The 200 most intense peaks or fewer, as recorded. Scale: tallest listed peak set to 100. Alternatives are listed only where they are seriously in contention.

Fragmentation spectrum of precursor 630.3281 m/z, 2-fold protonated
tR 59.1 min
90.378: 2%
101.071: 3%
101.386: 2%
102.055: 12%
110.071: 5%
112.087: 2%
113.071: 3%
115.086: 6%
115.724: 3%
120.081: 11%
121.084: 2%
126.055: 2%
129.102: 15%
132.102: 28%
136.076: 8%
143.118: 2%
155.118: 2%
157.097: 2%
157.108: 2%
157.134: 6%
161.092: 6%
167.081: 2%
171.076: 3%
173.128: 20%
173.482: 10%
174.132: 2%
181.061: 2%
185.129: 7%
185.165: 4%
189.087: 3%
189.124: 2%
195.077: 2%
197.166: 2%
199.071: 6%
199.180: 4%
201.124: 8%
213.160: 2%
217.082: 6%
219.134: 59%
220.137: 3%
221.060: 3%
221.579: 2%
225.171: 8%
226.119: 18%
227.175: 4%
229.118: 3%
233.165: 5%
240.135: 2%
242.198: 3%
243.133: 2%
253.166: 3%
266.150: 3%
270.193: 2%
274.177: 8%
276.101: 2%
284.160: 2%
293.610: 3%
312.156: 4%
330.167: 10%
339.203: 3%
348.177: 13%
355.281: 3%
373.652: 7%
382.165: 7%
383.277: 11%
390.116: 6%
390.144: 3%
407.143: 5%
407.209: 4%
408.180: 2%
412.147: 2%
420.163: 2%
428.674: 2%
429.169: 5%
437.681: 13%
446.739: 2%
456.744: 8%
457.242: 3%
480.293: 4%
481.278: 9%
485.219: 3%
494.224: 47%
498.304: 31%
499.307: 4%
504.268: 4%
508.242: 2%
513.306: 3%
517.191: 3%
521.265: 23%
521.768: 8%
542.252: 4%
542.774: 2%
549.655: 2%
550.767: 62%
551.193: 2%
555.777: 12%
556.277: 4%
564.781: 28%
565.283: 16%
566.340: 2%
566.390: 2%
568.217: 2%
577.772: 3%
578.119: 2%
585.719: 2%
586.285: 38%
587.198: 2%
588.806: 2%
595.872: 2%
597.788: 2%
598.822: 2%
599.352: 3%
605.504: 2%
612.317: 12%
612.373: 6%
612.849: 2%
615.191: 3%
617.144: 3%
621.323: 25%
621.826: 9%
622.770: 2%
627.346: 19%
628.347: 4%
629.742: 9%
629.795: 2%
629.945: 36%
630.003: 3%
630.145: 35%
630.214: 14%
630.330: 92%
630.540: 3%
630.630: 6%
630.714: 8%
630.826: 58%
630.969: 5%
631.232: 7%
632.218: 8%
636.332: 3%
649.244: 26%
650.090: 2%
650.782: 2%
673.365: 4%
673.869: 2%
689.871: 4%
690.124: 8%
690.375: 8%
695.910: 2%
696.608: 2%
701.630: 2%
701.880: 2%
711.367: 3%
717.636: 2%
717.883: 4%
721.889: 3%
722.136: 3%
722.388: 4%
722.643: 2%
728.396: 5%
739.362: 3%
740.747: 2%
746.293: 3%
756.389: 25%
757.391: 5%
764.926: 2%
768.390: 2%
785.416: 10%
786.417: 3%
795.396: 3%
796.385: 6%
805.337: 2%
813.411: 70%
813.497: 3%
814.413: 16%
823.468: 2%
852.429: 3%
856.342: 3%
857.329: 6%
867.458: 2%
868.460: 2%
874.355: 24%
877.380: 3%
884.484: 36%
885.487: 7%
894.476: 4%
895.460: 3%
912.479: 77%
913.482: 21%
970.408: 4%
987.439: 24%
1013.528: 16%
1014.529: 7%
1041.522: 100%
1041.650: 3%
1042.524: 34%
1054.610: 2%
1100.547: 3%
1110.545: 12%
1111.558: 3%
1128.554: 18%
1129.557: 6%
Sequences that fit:
  RIIDEEGVESI 0.99
Modifications: none
Elemental formula: C53H90N14O21
Theoretical neutral mass: 1258.6405 Da
Error: +0.9 ppm
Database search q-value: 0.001
Taxon: Homo sapiens
Annotated peaks: 1041.522 is b9; 630.330 is precursor++; 912.479 is b8; 813.411 is b7; 219.134 is y2; 884.484 is a8; 1042.524 is b9 isotope; 498.304 is b4; 564.781 is b10++; 132.102 is y1; 621.323 is precursor-H2O++; 756.389 is b6; 521.265 is b9++; 913.482 is b8 isotope; 627.346 is b5; 1128.554 is b10; 1013.528 is a9; 814.413 is b7 isotope; 565.283 is b10++ isotope; 129.102 is int(GV-CO); 348.177 is y3; 102.055 is imm E; 1110.545 is b10-H2O; 555.777 is b10-H2O++; 383.277 is b3; 785.416 is a7; 330.167 is y3-H2O; 621.826 is precursor-H2O++ isotope; 481.278 is b4-NH3; 201.124 is y2-H2O; 456.744 is b8++; 521.768 is b9++ isotope; 1014.529 is a9 isotope; 885.487 is a8 isotope; 217.082 is int(ES); 796.385 is b7-NH3; 199.071 is int(ES-H2O); 1129.557 is b10 isotope; 757.391 is b6 isotope; 728.396 is a6; 199.180 is int(II-CO); 499.307 is b4 isotope; 628.347 is b5 isotope; 480.293 is b4-H2O; 556.277 is b10-H2O++ isotope; 227.175 is int(II); 504.268 is y5; 894.476 is b8-H2O; 407.209 is b7++; 355.281 is a3; 895.460 is b8-NH3; 786.417 is a7 isotope; 877.380 is y8; 739.362 is b6-NH3; 599.352 is a5; 795.396 is b7-H2O; 242.198 is a2; 189.087 is int(ES-CO); 253.166 is b2-NH3; 229.118 is int(ID); 457.242 is b8++ isotope; 220.137 is y2 isotope; 270.193 is b2; 157.097 is int(GV); 112.087 is imm R-NH3
Probable second peptide in the scan: QM[+15.9949]MQNPQILAA (2+), giving 161.092 is y2; 274.177 is y3; 276.101 is b2; 407.143 is b3; 612.373 is y6; 649.244 is b5; 746.293 is b6; 874.355 is b7; 987.439 is b8

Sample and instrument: The sample originates from Homo sapiens. Sample details: run type: fraction series; strain: SK-N-MC expressing HLA-A*02:01; material: cells; health: Ewing sarcoma; treatment: interferon gamma; dose: 100 IU/mL; time: 24 h; extract: HLA class I peptides (bb7.2 immunoprecipitation); fraction: 8. Take into account that no protease digestion was applied to these peptides. Fragment spectra were generated by HCD and measured on Orbitrap Fusion.